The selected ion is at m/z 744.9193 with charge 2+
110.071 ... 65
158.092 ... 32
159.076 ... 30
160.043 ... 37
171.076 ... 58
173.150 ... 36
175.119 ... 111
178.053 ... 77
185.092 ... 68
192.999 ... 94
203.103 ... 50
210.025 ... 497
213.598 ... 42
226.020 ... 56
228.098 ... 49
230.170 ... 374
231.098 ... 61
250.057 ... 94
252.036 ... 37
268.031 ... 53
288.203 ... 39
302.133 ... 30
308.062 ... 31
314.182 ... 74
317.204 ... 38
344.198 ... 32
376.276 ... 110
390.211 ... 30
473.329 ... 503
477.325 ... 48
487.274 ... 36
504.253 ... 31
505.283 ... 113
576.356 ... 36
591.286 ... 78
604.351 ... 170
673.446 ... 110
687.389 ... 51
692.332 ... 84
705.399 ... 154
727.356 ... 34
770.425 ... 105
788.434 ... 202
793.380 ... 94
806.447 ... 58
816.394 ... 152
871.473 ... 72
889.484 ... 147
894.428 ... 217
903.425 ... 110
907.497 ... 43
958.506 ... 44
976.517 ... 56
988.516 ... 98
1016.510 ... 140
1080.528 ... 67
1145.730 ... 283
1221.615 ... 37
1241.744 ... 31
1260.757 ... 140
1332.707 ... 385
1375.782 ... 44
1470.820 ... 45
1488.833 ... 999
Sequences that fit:
* [Acetyl]-ADDK[TMT6plex]DSLPK[TMT6plex] (confidence 99%)
Mods: acetylation on the N-terminus, a TMT 6/10/11-plex tag on K4 and a TMT 6/10/11-plex tag on K9 | Elemental formula: C59[13C]8H111N13[15N]2O22 | Monoisotopic mass: 1487.8237 Da | Mass error: +0.2 ppm | Share of listed intensity explained: 42% | Protein's organism: Homo sapiens | Observed mass: 1487.824 Da
Labelled peaks: parent at 1488.833, y2 at 473.329, cleaved tag at 230.170, y6 at 1145.730, b5 at 816.394, b7 at 1016.510, y7 at 1260.757, b6 at 903.425, y1 at 376.276, y4 at 673.446, a7 at 988.516, y8 at 1375.782

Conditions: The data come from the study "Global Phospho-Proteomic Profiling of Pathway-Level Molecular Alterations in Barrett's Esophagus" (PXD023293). Species of origin: Homo sapiens. Pilot study mapping proteome and phosphoproteome changes in Barrett's esophagus lesions versus paired adjacent normal squamous tissue and biopsies from non-Barrett's patients. Two cohorts of ten biopsies each (discovery, deeply fractionated; validation, shallow) were TMT-multiplexed, with phosphopeptide enrichment. The proteins underwent trypsin digestion. The instrument was Q Exactive HF-X. The software merged each recognised isotope cluster into one peak at charge 1.